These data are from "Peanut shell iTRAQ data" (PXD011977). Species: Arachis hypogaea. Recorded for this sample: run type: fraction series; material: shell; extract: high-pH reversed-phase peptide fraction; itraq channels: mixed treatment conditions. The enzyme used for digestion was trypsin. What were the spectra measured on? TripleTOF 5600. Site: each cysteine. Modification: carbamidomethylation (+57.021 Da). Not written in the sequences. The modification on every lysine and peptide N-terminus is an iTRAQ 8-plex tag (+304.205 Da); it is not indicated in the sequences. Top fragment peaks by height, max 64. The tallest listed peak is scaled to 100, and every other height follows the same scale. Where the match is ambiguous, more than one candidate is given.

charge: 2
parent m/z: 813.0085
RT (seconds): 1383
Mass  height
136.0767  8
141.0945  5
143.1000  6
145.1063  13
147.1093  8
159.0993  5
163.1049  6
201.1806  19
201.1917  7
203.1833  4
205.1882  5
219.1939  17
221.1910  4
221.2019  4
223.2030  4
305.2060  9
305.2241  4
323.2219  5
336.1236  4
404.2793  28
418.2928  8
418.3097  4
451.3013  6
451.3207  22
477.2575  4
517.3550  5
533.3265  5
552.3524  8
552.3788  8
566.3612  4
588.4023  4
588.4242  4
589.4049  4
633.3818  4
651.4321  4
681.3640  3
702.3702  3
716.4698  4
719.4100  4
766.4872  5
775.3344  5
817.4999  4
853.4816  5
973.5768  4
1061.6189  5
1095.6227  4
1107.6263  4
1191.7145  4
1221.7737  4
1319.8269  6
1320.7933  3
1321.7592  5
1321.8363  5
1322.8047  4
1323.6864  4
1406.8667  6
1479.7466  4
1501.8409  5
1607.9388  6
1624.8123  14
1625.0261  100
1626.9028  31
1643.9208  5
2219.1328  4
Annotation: b1+ at 404.2793, y1+ at 451.3207, b2+ at 517.3550, b3+ at 588.4023, y3+ at 651.4321, b8+ at 1061.6189
Peptide call: VLAQ[Deamidated]SGLSLK, probability 35%; else VLAQSGLSLK via the M+1 peak, probability 5%; else something unlisted, probability 60%
Deamidation and a 13C precursor both add about 1 Da.
Observed mass: 1624.002 Da